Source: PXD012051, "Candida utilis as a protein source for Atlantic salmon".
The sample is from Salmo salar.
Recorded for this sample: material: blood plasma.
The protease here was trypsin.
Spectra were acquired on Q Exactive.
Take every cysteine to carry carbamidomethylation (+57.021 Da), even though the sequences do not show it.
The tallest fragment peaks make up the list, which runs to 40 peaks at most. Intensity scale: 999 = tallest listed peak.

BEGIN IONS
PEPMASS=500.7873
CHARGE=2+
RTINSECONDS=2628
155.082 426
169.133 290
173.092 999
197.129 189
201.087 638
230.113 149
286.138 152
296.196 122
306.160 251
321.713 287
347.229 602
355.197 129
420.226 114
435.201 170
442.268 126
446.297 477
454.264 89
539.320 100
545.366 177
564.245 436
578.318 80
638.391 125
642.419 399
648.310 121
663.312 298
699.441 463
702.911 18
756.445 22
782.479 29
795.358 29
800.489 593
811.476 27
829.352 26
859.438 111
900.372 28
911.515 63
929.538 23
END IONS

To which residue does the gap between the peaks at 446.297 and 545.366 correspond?
gap=99.069; residue=valine (V); residue mass=99.068

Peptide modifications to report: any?
No, none to report.

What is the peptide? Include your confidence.
AETGPVVSLK (secure)

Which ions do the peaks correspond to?
347.229 y3
446.297 y4
545.366 y5
642.419 y6
321.713 y6++
699.441 y7
800.489 y8
929.538 y9
201.087 b2
782.479 y8-H2O
911.515 y9-H2O
173.092 a2
155.082 internal-GP
169.133 internal-PV-CO
197.129 internal-PV
296.196 internal-PVV
355.197 internal-TGPV

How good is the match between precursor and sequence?
A theoretical m/z of 500.7873 puts the error at 0.0 ppm.

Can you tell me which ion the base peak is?
The ion a2 gives the peak at m/z 173.092; it corresponds to the first 2 residues (AE), charge 1+, minus CO.

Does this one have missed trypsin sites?
No, none.

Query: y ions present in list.
y3, y4, y5, y6, y7, y8 and y9.